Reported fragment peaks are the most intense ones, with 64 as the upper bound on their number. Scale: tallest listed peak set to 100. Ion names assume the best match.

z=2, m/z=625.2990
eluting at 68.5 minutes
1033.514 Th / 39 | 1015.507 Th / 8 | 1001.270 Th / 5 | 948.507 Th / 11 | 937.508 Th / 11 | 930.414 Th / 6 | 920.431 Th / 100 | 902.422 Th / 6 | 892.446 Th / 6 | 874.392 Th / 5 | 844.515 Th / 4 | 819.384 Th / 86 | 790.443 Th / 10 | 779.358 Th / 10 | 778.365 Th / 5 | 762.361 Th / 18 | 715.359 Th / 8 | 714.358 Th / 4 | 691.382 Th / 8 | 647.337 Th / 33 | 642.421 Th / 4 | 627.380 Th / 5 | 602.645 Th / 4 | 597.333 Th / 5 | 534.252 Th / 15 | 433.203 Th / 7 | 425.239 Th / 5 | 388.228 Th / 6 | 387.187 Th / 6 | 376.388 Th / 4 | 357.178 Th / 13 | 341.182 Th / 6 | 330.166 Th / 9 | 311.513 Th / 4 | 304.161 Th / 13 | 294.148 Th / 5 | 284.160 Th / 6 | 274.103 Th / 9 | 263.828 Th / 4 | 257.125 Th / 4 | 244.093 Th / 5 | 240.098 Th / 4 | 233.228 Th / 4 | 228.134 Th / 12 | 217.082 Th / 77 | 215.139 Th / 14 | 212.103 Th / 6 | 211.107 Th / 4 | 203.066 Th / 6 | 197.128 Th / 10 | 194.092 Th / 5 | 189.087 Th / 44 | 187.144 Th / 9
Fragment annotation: {"y2": 304.161, "y3": 433.203, "y4": 534.252, "y5": 647.337, "y6": 762.361, "y7": 819.384, "y8": 920.431, "y9": 1033.514, "b2": 217.082, "b3": 330.166, "y8-H2O": 902.422, "y9-H2O": 1015.507, "a2": 189.087, "internal-LT-CO": 187.144, "internal-LT-H2O": 197.128, "internal-LT": 215.139, "internal-TGD": 274.103, "internal-LTGD": 387.187}
Candidate peptides:
1) SELTGDITEER (confidence 99%)
Mods: none | Molecular formula: C50H84N14O23 | Calculated mass: 1248.5834 Da | Intensity explained: 70% | Bond coverage: 8 of 10 | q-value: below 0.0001 | Protein: Valine--tRNA ligase (valS, Q8KC74) | Residues: 677-687 | Stretches of unproven order: S1-E2, E10-R11

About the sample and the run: Biological source: Chlorobaculum tepidum TLS. Experimental condition: material: whole cell lysate; time: 40 hours post incubation. Digestion protease: trypsin. The fragmentation method was HCD.